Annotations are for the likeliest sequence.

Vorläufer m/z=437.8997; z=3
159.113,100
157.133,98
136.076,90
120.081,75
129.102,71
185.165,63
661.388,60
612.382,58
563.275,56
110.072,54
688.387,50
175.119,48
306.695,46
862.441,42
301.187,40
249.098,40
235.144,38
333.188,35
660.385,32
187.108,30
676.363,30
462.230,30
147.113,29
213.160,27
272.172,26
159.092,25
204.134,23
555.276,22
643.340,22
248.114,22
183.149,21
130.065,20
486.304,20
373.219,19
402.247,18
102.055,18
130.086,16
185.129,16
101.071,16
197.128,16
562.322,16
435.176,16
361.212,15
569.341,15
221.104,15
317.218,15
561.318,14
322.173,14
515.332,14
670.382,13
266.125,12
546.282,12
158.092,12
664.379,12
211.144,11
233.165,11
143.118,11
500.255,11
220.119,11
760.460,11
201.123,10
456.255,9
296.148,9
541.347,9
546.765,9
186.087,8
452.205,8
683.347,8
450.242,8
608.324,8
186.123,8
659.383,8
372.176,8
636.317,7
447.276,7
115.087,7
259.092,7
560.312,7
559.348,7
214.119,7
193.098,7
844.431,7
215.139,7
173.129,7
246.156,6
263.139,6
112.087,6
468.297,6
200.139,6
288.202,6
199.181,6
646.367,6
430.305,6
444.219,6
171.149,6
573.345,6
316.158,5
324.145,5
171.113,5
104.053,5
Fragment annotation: 175.119: y1 +R, 246.156: y2 +A, 333.188: y3 +S, 462.230: y4 +E, 563.275: y5 +T, 676.363: y6 +L, 862.441: y7 +W, 500.255: y8^2 +H, 185.129: b2 +AI, 450.242: b4 +QH, 636.317: b5 +W, 158.092: y1-NH3, 316.158: y3-NH3, 444.219: y4-H2O, 844.431: y7-H2O, 555.276: y9-H2O^2, 157.133: a2, 452.205: internal QHW, 101.071: imm. Q, 102.055: imm. E, 110.072: imm. H, 112.087: imm. R-NH3, 159.092: imm. W
Proposed peptide: AIQHWLTESAR (firm)
Theoretical neutral mass: 1310.6731 Da
Mass error: +3.1 ppm
Cleavages seen: 9 of 10
Source protein: DNA-directed RNA polymerase, mitochondrial (POLRMT, O00411)
Location: 1049-1059
Species: Homo sapiens
Order taken from the database: A1-I2

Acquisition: Organisms in this study: Homo sapiens and Mus musculus. Cleavage enzyme: trypsin. The mass spectrometer was Q Exactive.